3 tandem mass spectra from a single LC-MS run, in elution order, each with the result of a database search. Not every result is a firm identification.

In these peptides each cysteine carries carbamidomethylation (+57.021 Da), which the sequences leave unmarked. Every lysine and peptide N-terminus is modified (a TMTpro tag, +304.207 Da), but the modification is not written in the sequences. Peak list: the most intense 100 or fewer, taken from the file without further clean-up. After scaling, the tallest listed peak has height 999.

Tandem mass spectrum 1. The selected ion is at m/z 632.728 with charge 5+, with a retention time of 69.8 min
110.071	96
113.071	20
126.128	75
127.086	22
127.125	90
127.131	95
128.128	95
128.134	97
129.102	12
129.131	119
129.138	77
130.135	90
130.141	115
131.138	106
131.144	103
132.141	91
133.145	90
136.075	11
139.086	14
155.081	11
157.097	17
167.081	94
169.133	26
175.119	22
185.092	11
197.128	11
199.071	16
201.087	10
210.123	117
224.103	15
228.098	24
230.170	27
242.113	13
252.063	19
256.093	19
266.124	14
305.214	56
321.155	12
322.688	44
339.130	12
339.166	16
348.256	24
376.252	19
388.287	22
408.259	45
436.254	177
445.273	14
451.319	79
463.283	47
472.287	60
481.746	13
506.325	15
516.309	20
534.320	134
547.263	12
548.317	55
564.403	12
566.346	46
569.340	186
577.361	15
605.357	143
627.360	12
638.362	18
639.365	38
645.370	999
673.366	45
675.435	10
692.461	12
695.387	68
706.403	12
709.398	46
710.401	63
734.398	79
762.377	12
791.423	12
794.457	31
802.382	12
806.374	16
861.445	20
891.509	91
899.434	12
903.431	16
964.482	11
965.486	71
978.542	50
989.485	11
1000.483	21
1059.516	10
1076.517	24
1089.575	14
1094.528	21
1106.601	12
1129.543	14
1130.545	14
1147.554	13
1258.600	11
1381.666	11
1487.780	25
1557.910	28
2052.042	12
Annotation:
a4: 645.370
b1: 436.254
tag reporter: 129.131
tag reporter: 130.141
tag reporter: 131.138
tag reporter: 131.144
tag reporter: 128.134
imm(H): 110.071
tag reporter: 127.131
tag reporter: 128.128
tag reporter: 132.141
y5: 891.509
tag reporter: 127.125
tag reporter: 133.145
tag reporter: 130.135
y1: 451.319
tag reporter: 129.138
tag reporter: 126.128
y3: 695.387
tag ion: 305.214
a3: 548.317
y6: 978.542
y2: 566.346
b4: 673.366
a1: 408.259
y4: 794.457
y10: 1487.780
int. PPSG: 339.166
int. PSG-H2O: 224.103
y7-NH3: 1089.575
int. PSG: 242.113
y7: 1106.601
y16: 2052.042
Match: MAS[Dehydrated]PPPSGPPSAAHTPFHQSPVEDK (doubtful) or MASPPPS[Dehydrated]GPPSAAHTPFHQSPVEDK (doubtful)

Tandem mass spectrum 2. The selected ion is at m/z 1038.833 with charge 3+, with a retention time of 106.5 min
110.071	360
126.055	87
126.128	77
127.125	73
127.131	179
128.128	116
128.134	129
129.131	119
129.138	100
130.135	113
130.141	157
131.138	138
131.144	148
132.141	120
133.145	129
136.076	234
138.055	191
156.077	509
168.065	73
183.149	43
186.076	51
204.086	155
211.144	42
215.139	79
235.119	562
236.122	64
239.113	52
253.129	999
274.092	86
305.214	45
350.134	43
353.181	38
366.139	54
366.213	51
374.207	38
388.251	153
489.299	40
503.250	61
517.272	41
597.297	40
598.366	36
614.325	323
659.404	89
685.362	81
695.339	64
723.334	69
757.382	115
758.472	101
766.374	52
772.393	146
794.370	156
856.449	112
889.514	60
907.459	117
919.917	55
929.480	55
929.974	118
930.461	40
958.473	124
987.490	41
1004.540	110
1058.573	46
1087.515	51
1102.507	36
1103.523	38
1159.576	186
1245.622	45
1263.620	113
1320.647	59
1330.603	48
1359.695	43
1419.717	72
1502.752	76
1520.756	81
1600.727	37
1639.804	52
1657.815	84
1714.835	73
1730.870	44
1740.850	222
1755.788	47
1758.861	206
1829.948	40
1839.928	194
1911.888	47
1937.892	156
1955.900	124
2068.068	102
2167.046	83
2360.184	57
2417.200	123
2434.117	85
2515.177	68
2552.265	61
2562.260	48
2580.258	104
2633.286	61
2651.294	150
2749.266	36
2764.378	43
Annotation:
y2: 253.129
y2-H2O: 235.119
y1: 156.077
imm(H): 110.071
imm(Y): 136.076
b15-H3PO4: 1758.861
y10: 1159.576
tag reporter: 127.131
tag reporter: 130.141
b16-H2O: 1937.892
b23-H3PO4: 2651.294
tag reporter: 131.144
tag reporter: 131.138
tag reporter: 128.134
tag reporter: 133.145
b16: 1955.900
b21-H3PO4: 2417.200
tag reporter: 132.141
tag reporter: 129.131
tag reporter: 128.128
b4: 757.382
b10-H3PO4: 1263.620
tag reporter: 130.135
b5: 856.449
b7-H3PO4: 1004.540
b22-H3PO4: 2580.258
b18-H3PO4: 2068.068
b5-H3PO4: 758.472
tag reporter: 129.138
b4-H3PO4: 659.404
b14-H3PO4: 1657.815
b13-H3PO4: 1520.756
tag reporter: 126.128
tag reporter: 127.125
b12-H3PO4: 1419.717
int. PIYEGY: 723.334
b21: 2515.177
y2-H2O isotope: 236.122
int. PIYE: 503.250
b6-H3PO4: 889.514
b11-H3PO4: 1320.647
b20-H3PO4: 2360.184
b15-H2O++: 919.917
int. TH: 239.113
y3: 366.213
b22-H2O++: 1330.603
b14: 1755.788
tag ion: 305.214
b24-H3PO4: 2764.378
y12: 1359.695
int. PI-CO: 183.149
int. YEG: 350.134
int. PI: 211.144
b6: 987.490
b2-H3PO4: 489.299
int. PIY: 374.207
b13-H2O: 1600.727
b23: 2749.266
b7: 1102.507
Match: T[Phospho]TGIVMDSGDGVTHTVPIYEGYALPH (fairly confident) or TT[Phospho]GIVMDSGDGVTHTVPIYEGYALPH (doubtful)
Modified residues: phosphorylation on T1
Calculated mass: 3113.4742 Da
Share of listed intensity explained: 67%
Bonds covered: 10 of 25

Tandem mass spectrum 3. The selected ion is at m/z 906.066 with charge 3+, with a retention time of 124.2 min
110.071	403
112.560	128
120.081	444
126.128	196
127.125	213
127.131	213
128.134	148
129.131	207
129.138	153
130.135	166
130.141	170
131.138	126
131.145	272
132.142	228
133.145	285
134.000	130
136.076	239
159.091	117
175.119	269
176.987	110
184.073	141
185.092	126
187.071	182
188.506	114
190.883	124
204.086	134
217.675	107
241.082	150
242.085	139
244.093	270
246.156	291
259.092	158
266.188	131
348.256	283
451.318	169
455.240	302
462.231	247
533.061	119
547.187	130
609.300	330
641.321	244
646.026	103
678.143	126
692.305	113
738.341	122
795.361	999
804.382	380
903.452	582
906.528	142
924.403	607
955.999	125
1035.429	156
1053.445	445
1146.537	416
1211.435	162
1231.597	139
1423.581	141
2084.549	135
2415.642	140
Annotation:
y7: 795.361
y8: 924.403
y9: 1053.445
imm(F): 120.081
imm(H): 110.071
y5: 609.300
y2: 246.156
tag reporter: 133.145
a1: 348.256
tag reporter: 131.145
int. GEG: 244.093
y1: 175.119
y4: 462.231
imm(Y): 136.076
tag reporter: 132.142
tag reporter: 127.131
tag reporter: 127.125
tag reporter: 129.131
tag reporter: 126.128
int. GE: 187.071
tag reporter: 130.141
tag reporter: 130.135
int. EE: 259.092
y9-H2O: 1035.429
tag reporter: 129.138
int. EE-H2O: 241.082
tag reporter: 128.134
tag reporter: 131.138
y6: 738.341
imm(W): 159.091
Match: AFVHWY[Phospho]VGEGMEEGEFSEAR selected as M+2 (fairly confident)
Modified residues: phosphorylation on Y6
Calculated mass: 2713.1845 Da
Share of listed intensity explained: 62%
Bonds covered: 8 of 19

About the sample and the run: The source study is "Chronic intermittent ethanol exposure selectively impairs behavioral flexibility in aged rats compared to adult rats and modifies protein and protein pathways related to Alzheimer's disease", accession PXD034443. This one is from Rattus norvegicus. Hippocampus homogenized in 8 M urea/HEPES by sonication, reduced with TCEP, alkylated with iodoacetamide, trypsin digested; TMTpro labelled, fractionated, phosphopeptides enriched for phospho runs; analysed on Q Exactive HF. The sample: material: hippocampus; time: young adult (8 weeks old at start); extract: phosphopeptide enrichment; tmt mix: ethanol gavage and water gavage rats; fraction: 3. Proteolytic enzyme: trypsin. Acquired on Q Exactive HF.